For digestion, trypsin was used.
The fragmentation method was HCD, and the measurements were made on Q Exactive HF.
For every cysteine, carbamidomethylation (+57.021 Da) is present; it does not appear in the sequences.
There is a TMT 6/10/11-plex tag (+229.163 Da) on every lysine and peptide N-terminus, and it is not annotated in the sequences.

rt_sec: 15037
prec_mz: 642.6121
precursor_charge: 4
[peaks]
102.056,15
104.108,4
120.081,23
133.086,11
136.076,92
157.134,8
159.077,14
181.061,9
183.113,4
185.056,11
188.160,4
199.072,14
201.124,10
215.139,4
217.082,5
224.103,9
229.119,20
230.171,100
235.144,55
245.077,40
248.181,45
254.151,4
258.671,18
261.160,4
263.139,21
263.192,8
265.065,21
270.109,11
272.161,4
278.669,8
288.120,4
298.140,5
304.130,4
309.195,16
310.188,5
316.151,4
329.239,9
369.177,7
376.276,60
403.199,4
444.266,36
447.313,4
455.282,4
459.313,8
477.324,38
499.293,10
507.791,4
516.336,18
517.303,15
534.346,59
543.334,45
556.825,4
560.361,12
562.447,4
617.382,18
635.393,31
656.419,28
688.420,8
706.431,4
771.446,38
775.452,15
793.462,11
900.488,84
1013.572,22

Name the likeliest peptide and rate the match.
VDVLDELVYVESAISATGTK (confident, 99%)

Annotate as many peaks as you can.
immonium E (102.056), immonium Y (136.076), int(SA) (159.077), int(IS-H2O) (183.113), int(ES-H2O) (199.072), int(IS) (201.124), int(ES) (217.082), int(LD) (229.119), cleaved tag (230.171), int(VY-CO) (235.144), int(DE) (245.077), int(SAI-H2O) (254.151), y3-H2O^2 (258.671), int(VY) (263.139), int(ESA-H2O) (270.109), int(SAI) (272.161), int(ESA) (288.120), int(VES-H2O) (298.140), y4-H2O^2 (309.195), int(VES) (316.151), b1 (329.239), y1 (376.276), b2 (444.266), y2-H2O (459.313), y2 (477.324), y3-H2O (516.336), y3 (534.346), b3 (543.334), y4-H2O (617.382), y4 (635.393), b4 (656.419), y5-H2O (688.420), y5 (706.431), b5 (771.446), y6-H2O (775.452), y6 (793.462), b6 (900.488), b7 (1013.572)

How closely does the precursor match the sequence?
That is an error of +1.8 ppm, since the calculated m/z is 642.6110.

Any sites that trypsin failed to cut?
None present.